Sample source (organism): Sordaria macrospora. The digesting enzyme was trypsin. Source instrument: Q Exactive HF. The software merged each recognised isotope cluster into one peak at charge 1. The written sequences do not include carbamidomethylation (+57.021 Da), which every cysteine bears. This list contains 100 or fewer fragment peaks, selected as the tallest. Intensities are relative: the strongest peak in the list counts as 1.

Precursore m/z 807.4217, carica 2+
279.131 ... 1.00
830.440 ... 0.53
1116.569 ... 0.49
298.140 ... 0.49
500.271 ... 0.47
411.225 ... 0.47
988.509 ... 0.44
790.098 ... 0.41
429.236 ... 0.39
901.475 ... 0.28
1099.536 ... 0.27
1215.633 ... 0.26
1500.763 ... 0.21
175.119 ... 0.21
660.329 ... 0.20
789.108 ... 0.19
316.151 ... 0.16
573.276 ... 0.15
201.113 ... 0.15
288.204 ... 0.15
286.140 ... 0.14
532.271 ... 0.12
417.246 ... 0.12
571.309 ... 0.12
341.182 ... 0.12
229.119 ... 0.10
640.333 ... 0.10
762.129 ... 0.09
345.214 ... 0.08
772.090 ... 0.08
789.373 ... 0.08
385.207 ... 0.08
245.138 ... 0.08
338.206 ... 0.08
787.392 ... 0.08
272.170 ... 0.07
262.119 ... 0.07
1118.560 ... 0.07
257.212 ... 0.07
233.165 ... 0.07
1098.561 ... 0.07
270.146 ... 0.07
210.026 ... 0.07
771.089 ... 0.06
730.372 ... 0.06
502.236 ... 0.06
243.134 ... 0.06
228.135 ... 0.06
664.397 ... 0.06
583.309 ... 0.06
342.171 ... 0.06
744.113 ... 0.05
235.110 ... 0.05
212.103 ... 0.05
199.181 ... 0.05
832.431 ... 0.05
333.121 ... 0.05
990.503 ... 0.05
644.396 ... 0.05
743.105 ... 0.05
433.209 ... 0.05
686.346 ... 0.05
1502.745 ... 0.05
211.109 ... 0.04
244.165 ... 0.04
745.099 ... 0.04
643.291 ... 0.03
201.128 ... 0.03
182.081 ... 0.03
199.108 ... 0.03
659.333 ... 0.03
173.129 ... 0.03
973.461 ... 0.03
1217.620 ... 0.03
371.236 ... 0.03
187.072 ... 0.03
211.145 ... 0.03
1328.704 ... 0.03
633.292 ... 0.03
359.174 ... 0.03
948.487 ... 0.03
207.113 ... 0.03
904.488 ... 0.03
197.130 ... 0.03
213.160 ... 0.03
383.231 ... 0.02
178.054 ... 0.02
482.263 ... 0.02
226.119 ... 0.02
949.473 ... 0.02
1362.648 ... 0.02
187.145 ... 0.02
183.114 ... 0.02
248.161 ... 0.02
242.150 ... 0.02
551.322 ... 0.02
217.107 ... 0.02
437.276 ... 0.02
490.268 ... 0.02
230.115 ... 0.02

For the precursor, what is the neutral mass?
The m/z less the proton mass (1.00728), all multiplied by 2, is 1612.829 Da.

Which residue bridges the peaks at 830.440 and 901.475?
Between the peaks lies a gap of 71.035, matching alanine (A), for which the residue mass is 71.037.

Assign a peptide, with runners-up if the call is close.
1. IGDLVQSAGLQDELR (firm)

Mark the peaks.
y7 = 830.440 | y10 = 1116.569 | y9 = 988.509 | y8 = 901.475 | y10-NH3 = 1099.536 | y11 = 1215.633 | y14 = 1500.763 | y1 = 175.119 | y5 = 660.329 | y2 = 288.204 | b3 = 286.140 | y4 = 532.271 | y3 = 417.246 | GDLV internal = 385.207 | y10-H2O = 1098.561 | AGL internal = 242.150

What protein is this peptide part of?
Phosphoacetylglucosamine mutase (SMACR_05188, A0A8S8ZSI7), residues 320 to 334.

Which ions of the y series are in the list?
y1, y2, y3, y4, y5, y7, y8, y9, y10, y11 and y14.

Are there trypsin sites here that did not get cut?
Missed sites: 0.